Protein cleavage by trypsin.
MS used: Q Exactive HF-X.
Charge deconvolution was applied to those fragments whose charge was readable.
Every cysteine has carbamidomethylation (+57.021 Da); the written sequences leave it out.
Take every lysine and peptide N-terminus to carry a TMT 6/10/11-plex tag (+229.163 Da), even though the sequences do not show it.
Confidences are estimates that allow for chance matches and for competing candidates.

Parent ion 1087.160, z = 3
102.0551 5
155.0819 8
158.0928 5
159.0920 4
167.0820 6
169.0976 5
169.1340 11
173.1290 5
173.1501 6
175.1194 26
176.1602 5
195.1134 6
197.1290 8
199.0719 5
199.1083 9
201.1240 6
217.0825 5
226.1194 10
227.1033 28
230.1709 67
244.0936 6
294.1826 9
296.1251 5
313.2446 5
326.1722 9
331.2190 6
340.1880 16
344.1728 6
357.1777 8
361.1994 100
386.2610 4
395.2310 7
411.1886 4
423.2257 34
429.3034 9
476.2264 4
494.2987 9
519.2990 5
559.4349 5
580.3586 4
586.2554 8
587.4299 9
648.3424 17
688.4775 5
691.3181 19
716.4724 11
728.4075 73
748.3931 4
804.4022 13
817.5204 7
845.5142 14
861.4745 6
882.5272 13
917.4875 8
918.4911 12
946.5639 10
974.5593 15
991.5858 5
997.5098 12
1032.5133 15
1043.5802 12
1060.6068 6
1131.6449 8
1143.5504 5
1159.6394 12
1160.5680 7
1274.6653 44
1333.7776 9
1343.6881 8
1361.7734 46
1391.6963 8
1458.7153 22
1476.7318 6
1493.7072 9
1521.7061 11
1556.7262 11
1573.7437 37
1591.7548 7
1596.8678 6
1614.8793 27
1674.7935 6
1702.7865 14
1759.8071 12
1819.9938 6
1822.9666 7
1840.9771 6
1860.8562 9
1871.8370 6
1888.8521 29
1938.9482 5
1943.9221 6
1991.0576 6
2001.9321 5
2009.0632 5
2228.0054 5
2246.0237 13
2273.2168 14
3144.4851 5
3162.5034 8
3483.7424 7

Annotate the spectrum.
175.12 is y1 +R, 361.20 is y2 +W, 476.23 is y3 +D, 691.32 is y5 +SQ, 804.40 is y6 +L, 917.49 is y7 +L, 1032.51 is y8 +D, 1160.57 is y9 +Q, 587.43 is b1 +K, 716.47 is b2 +E, 845.51 is b3 +E, 974.56 is b4 +E, 1159.64 is b6 +NA, 1274.67 is b7 +D, 158.09 is y1-NH3, 344.17 is y2-NH3, 1143.55 is y9-NH3, 1343.69 is b8-H3PO4, 1458.72 is b9-H3PO4, 1573.74 is b10-H3PO4, 1702.79 is b11-H3PO4, 1759.81 is b12-H3PO4, 1888.85 is b13-H3PO4, 2001.93 is b14-H3PO4, 559.43 is a1, 688.48 is a2, 817.52 is a3, 946.56 is a4, 1131.64 is a6, 357.18 is int. LQD, 102.06 is imm. E, 159.09 is imm. W, 230.17 is tag ion

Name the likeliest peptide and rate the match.
- KEEENADS[Phospho]DDEGELQDLLSQDWR [0.99]

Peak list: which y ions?
y1, y2, y3, y5, y6, y7, y8 and y9.

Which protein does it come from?
Zinc finger protein 830 (ZNF830, Q96NB3), residues 344 to 366.

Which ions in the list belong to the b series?
b1, b2, b3, b4, b6 and b7.